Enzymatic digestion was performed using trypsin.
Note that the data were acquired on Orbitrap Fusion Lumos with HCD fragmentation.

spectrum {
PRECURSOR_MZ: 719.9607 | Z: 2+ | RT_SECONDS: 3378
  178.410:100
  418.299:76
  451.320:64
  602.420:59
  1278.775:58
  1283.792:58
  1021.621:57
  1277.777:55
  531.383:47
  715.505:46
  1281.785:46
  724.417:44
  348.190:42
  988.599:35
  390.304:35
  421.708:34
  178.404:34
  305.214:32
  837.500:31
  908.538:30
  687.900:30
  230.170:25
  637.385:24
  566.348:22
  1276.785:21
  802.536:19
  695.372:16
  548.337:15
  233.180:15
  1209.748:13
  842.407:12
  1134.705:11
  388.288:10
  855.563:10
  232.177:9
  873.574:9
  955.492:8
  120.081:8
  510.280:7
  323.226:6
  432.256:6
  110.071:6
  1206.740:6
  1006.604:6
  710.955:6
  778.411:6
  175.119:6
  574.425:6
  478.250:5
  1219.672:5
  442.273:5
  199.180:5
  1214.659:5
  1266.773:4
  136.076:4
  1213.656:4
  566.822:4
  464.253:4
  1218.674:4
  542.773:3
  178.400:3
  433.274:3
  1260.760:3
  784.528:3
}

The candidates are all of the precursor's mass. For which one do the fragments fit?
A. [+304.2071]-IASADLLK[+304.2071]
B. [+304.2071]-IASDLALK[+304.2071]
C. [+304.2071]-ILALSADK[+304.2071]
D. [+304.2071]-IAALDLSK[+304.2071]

[+304.2071]-ILALSADK[+304.2071] (C).

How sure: 99%
Ions assigned: 305.214 (whole tag); 390.304 (a1); 418.299 (b1); 451.320 (y1); 531.383 (b2); 548.337 (y2-H2O); 566.348 (y2); 574.425 (a3); 602.420 (b3); 637.385 (y3); 710.955 (p-H2O^2+); 715.505 (b4); 724.417 (y4); 784.528 (b5-H2O); 802.536 (b5); 837.500 (y5); 855.563 (b6-H2O); 873.574 (b6); 908.538 (y6); 988.599 (b7); 1021.621 (y7)